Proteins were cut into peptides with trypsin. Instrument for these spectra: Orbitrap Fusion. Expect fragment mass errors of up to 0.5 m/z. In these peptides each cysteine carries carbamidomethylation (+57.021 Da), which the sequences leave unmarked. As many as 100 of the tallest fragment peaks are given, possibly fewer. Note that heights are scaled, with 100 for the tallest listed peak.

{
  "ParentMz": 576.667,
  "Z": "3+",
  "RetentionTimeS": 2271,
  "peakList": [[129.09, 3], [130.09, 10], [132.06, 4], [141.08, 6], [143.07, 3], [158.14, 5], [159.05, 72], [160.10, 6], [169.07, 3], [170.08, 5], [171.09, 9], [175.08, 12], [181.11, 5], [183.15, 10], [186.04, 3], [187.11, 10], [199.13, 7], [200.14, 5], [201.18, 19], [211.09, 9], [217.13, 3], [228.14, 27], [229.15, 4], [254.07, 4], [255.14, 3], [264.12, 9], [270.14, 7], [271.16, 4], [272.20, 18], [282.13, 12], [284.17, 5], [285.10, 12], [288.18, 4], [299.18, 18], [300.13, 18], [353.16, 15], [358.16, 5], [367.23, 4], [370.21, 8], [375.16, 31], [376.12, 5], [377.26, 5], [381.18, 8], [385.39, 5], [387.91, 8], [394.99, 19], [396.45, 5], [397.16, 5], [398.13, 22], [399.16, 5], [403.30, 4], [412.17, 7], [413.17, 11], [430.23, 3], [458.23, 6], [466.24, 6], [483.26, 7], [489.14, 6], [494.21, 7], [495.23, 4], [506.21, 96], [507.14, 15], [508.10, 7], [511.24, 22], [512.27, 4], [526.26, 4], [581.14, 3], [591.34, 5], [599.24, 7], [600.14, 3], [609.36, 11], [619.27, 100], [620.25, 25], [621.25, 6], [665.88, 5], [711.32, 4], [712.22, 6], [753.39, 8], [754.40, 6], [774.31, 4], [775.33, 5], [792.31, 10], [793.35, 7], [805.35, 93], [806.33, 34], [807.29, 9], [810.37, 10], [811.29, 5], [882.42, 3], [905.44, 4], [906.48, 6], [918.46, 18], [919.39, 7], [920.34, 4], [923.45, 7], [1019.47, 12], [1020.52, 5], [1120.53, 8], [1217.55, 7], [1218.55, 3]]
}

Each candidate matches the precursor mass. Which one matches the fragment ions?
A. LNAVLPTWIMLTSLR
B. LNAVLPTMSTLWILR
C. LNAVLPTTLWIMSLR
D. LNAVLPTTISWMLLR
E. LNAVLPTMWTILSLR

Chosen: C (LNAVLPTTLWIMSLR). Count of matched b and y ions: 12 for A, 12 for B, 20 for C, 17 for D and 12 for E.

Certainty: secure, 99%
Ion assignments: 159.05: imm(W), 175.08: y1, 211.09: b2-NH3, 228.14: b2, 270.14: y2-H2O, 282.13: b3-NH3, 288.18: y2, 299.18: b3, 358.16: y3-NH3, 370.21: a4, 375.16: y3, 376.12: y3 M+1, 381.18: b4-NH3, 398.13: b4, 399.16: b4 M+1, 489.14: y4-NH3, 494.21: b5-NH3, 506.21: y4, 507.14: y4 M+1, 511.24: b5, 512.27: b5 M+1, 609.36: y10 2+, 619.27: y5, 620.25: y5 M+1, 665.88: y11 2+, 805.35: y6, 806.33: y6 M+1, 810.37: b8, 811.29: b8 M+1, 905.44: b9-H2O, 906.48: b9-NH3, 918.46: y7, 919.39: y7 M+1, 923.45: b9, 1019.47: y8, 1020.52: y8 M+1, 1120.53: y9, 1217.55: y10, 1218.55: y10 M+1